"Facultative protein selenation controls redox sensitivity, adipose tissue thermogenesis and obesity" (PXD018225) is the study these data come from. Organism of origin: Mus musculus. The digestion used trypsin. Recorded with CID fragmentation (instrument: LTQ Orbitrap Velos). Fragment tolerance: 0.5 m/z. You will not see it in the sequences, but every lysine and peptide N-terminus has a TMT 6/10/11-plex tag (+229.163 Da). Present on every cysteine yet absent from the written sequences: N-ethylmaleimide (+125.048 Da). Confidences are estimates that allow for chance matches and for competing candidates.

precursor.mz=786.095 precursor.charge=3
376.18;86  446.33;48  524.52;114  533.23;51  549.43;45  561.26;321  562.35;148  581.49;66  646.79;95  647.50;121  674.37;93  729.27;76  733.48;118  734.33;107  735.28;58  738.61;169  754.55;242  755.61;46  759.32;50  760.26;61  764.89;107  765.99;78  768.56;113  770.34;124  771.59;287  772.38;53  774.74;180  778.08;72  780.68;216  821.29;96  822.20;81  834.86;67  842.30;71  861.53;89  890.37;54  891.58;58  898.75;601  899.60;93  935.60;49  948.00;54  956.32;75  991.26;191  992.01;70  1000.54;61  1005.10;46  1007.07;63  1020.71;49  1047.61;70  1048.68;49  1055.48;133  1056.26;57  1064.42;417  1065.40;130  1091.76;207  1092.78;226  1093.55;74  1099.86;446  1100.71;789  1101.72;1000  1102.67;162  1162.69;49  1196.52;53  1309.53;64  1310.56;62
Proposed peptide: SEDLFNEMNWQKK
Confidence in the match: confident
Also possible: none
Modifications: only the fixed ones; Theoretical neutral mass: 2355.2502 Da; Bonds covered: 12 of 12; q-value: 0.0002
Marked peaks:
- 376.18: y1
- 446.33: b2
- 524.52: y4^2
- 561.26: b3
- 562.35: b3 iso1
- 581.49: y5^2
- 674.37: b4
- 733.48: y2
- 768.56: y8^2
- 821.29: b5
- 861.53: y3
- 898.75: y10^2
- 935.60: b6
- 956.32: y11^2
- 991.26: b12^2
- 1020.71: y12^2
- 1047.61: y4
- 1048.68: y4 iso1
- 1064.42: b7
- 1065.40: b7 iso1
- 1309.53: b9
- 1310.56: b9 iso1